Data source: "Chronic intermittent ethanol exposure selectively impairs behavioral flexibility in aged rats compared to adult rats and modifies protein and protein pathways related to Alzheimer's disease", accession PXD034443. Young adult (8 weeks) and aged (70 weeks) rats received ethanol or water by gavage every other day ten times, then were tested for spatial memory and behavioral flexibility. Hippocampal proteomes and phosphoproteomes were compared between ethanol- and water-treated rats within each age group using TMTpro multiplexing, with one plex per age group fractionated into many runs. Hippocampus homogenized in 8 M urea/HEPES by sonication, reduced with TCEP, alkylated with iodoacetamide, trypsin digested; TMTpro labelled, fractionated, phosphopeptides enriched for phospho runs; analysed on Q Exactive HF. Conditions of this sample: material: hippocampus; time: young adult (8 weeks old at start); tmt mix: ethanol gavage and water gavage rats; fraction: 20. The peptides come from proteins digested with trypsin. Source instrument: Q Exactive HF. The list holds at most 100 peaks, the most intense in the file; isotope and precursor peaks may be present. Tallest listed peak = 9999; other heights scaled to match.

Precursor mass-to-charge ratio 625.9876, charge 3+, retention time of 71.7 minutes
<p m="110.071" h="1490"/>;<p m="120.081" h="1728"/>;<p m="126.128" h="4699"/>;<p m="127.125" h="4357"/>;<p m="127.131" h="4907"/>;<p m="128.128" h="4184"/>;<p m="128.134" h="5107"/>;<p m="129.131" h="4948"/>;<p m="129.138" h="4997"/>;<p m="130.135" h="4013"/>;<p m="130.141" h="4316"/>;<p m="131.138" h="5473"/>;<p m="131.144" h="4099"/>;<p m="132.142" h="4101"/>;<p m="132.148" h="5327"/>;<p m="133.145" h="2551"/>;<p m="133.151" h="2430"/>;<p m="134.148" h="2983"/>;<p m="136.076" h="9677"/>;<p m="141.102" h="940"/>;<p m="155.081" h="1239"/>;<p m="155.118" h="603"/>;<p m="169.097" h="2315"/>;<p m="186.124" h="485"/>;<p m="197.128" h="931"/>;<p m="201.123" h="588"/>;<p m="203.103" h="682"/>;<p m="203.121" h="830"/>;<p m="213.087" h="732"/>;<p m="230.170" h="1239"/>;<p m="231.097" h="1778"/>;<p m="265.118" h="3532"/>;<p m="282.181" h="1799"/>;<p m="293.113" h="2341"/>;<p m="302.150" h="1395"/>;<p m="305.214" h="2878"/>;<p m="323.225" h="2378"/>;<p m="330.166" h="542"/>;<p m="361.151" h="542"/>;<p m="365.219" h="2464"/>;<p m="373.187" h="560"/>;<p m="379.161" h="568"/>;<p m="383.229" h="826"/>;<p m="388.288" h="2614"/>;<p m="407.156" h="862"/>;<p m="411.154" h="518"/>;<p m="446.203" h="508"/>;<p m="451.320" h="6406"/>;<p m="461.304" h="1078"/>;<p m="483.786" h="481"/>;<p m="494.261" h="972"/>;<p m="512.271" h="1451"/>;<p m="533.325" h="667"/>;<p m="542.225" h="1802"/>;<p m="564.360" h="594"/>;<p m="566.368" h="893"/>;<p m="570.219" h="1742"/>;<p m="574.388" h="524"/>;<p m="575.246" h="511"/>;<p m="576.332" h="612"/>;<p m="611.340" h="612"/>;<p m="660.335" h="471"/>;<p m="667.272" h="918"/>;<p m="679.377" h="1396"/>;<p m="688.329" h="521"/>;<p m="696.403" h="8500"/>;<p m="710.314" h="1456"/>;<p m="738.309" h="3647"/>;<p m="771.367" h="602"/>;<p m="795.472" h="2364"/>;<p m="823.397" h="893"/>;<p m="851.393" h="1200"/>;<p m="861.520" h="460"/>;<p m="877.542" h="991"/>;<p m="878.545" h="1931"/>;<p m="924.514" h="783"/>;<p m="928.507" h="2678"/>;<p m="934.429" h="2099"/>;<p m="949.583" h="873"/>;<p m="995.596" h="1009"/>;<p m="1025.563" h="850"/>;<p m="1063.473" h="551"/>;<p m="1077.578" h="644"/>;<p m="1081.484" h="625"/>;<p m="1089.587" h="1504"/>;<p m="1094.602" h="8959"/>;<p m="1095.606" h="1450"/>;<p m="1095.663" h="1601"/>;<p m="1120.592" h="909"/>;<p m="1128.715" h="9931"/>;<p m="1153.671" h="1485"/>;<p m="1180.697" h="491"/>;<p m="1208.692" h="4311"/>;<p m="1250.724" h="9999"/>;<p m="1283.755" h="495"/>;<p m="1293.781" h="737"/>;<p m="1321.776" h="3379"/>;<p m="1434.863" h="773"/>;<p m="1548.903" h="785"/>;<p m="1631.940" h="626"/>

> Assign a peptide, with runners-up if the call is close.
YEGGYPALTEVMNK(+304.21), probability 99%

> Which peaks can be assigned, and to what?
reporter: 126.128
reporter: 127.125
reporter: 127.131
reporter: 128.128
reporter: 128.134
reporter: 129.131
reporter: 129.138
reporter: 130.135
reporter: 130.141
reporter: 131.138
reporter: 131.144
reporter: 132.142
reporter: 132.148
reporter: 133.145
reporter: 133.151
reporter: 134.148
imm. Y: 136.076
a2: 265.118
internal PAL: 282.181
b2: 293.113
whole tag: 305.214
internal TEV: 330.166
a4: 379.161
internal PALT: 383.229
b4: 407.156
y1: 451.320
internal PALTE: 512.271
a5: 542.225
b5: 570.219
internal PALTEV: 611.340
b6: 667.272
y3-NH3: 679.377
y3: 696.403
a7: 710.314
b7: 738.309
y4: 795.472
a8: 823.397
b8: 851.393
y5: 924.514
b9-H2O: 934.429
y6: 1025.563
b10-H2O: 1063.473
b10: 1081.484

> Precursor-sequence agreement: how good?
Theoretical m/z = 625.9876, thus error = 0.0 ppm.

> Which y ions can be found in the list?
y1, y3, y4, y5 and y6.

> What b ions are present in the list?
b2, b4, b5, b6, b7, b8 and b10.